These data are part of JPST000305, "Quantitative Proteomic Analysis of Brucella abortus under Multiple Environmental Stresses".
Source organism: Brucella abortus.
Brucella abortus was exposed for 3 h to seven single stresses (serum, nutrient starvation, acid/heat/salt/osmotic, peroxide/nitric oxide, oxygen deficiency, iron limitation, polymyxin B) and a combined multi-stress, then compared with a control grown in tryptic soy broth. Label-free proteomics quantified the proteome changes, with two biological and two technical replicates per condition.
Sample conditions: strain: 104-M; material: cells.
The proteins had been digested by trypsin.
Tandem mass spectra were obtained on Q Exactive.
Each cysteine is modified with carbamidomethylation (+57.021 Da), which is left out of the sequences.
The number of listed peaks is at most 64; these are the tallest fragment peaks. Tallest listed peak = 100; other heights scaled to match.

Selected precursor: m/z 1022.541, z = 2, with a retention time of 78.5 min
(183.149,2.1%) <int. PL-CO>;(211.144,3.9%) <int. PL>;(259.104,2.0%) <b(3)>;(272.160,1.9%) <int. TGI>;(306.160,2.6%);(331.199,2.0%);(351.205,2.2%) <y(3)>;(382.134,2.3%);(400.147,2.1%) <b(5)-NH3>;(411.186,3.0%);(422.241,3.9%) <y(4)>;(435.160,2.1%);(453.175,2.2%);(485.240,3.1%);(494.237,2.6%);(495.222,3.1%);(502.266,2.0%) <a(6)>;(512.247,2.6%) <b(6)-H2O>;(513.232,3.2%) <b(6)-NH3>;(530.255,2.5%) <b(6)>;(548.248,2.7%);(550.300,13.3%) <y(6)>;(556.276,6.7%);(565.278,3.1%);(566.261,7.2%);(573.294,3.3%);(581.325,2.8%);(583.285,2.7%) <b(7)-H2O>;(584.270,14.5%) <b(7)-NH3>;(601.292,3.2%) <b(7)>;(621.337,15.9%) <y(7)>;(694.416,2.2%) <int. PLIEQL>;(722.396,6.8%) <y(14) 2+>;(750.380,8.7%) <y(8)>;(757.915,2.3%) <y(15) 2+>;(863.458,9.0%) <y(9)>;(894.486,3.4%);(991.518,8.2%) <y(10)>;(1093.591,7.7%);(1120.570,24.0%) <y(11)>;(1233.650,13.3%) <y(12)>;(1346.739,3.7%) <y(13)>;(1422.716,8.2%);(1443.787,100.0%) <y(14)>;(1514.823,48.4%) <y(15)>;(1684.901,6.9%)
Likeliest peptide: GNSTGIAPLIEQLEAGAAGFK [secure, 99%]
Modifications: none; Elemental formula: C90H146N24O30; Calculated monoisotopic mass: 2043.0637 Da; Bond coverage: 13 of 20; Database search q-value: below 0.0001; Protein's organism: Brucella abortus; Order taken from the database: G1-S3, T4-I6, G16-A17, G19-K21